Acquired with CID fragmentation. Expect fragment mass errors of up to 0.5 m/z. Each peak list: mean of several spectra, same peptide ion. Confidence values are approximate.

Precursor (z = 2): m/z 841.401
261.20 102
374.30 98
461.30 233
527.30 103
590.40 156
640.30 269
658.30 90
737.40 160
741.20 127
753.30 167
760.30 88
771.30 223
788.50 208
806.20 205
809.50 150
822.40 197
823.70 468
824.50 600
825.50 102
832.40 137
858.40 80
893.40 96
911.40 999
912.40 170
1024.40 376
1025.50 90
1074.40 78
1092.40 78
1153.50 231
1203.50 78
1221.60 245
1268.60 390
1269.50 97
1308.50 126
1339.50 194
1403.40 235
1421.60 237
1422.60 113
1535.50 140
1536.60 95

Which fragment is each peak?
261.20 (y2+), 374.30 (y3+), 461.30 (y4+), 590.40 (y5+), 737.40 (y6+), 824.50 (y7+), 911.40 (y8+), 1024.40 (y9+), 1153.50 (y10+), 1268.60 (y11+), 1339.50 (y12+), 741.20 (y14++), 658.30 (b7+), 771.30 (b8+), 858.40 (b9+), 1092.40 (b11+), 1221.60 (b12+), 1308.50 (b13+), 1421.60 (b14+), 1535.50 (b15+), 806.20 (y7-H2O+), 893.40 (y8-H2O+), 640.30 (b7-H2O+), 753.30 (b8-H2O+), 1074.40 (b11-H2O+), 1203.50 (b12-H2O+), 832.40 (prec-H2O++), 825.50 (y7+ isotope), 912.40 (y8+ isotope), 1025.50 (y9+ isotope), 1269.50 (y11+ isotope), 1422.60 (b14+ isotope), 1536.60 (b15+ isotope)

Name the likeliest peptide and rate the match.
* ISAAADELSSM[Oxidation]ESINK: 0.99

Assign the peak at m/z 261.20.
m/z 261.20 is identified as y2+, representing the last 2 residues (NK), charge 1+.

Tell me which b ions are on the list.
b7, b8, b9, b11, b12, b13, b14 and b15.

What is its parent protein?
Intracellular protein transport protein uso1 (uso1, Q09857), residues 864 to 879.